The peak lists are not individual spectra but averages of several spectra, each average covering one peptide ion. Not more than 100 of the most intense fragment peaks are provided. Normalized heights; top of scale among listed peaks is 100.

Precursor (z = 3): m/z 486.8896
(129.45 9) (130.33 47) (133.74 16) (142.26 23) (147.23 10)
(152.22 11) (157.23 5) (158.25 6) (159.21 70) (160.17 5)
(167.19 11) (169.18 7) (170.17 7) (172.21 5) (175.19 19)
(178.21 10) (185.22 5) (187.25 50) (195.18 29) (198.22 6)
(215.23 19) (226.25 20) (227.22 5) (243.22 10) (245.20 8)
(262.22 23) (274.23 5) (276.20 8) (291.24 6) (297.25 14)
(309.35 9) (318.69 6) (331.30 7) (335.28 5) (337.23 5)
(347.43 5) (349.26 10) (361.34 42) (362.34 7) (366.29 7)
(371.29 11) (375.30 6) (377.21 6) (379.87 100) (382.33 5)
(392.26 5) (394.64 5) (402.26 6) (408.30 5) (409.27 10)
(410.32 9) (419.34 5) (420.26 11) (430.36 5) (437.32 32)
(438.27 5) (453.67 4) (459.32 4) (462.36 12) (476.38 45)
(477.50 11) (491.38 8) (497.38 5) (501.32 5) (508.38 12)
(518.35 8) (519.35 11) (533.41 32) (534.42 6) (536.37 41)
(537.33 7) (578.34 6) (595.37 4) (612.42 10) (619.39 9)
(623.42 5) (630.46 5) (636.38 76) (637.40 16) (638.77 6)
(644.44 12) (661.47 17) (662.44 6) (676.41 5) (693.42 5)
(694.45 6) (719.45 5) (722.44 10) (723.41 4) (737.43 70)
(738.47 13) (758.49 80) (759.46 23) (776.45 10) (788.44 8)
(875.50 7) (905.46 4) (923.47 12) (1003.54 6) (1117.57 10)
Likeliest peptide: GHNGAVWTC(+57.02)DVSR
Match probability: 99%
Modifications: carbamidomethylation on C9
Formula: C60H91N21O20S
Calculated mass: 1457.6470 Da
Share of listed intensity explained: 46%
Bond coverage: 11 of 12
Assignments:
157.23  y1-H2O
159.21  imm W
167.19  a2
175.19  y1
195.18  b2
245.20  y2-NH3
262.22  y2
291.24  b3-H2O
309.35  b3
318.69  y5++
349.26  b4-NH3
361.34  y3
362.34  y3 isotope
366.29  b4
409.27  a5
419.34  b5-H2O
420.26  b5-NH3
437.32  b5
438.27  b5 isotope
459.32  y4-NH3
462.36  y7++
476.38  y4
477.50  y4 isotope
518.35  b6-H2O
519.35  b6-NH3
536.37  b6
537.33  b6 isotope
619.39  y5-NH3
636.38  y5
637.40  y5 isotope
719.45  y6-H2O
722.44  b7
723.41  b7 isotope
737.43  y6
738.47  y6 isotope
905.46  y7-H2O
923.47  y7

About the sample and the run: Sample origin: Zea mays. Fragmentation was done with HCD. Fragments were measured at unit resolution, so match them within 0.5 m/z.